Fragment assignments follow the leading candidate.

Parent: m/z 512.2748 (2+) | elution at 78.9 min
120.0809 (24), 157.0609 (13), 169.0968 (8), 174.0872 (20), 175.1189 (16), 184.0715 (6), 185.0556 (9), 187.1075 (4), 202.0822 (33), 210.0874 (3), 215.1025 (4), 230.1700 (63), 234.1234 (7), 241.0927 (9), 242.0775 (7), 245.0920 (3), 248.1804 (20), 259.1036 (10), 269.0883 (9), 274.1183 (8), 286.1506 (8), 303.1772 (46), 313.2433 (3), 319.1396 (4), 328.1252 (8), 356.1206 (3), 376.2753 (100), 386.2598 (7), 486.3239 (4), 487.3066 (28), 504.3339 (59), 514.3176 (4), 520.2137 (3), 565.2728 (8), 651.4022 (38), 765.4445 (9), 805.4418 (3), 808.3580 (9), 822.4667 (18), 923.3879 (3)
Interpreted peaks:
- 376.2753: y1
- 504.3339: y2
- 651.4022: y3
- 765.4445: y4
- 822.4667: y5
- 202.0822: b2
- 259.1036: b3
- 520.2137: b5
- 486.3239: y2-H2O
- 487.3066: y2-NH3
- 805.4418: y5-NH3
- 184.0715: b2-H2O
- 185.0556: b2-NH3
- 241.0927: b3-H2O
- 242.0775: b3-NH3
- 356.1206: b4-NH3
- 174.0872: a2
- 319.1396: int. GNF
- 120.0809: imm. F
- 230.1700: intact tag
Best match: NSGNFQK(tmt) - 0.99
Calculated mass: 1022.5348 Da
Precursor mass error: +0.2 ppm
Intensity explained: 70%
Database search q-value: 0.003
Source protein: ATP-dependent DNA helicase Q1 (RECQL, P46063)
Position in protein: 619-625
Organism: Homo sapiens
Measured neutral mass: 1022.535 Da

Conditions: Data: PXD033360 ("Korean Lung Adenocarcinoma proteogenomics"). This sample is of Homo sapiens origin. Sample conditions: material: lung tissue; clinical group: never-smoker lung adenocarcinoma without EGFR or ALK alteration; extract: tryptic peptides, high-pH reversed-phase fraction, global proteome; fraction: 23. Cleaved with trypsin. These are HCD spectra acquired on Q Exactive.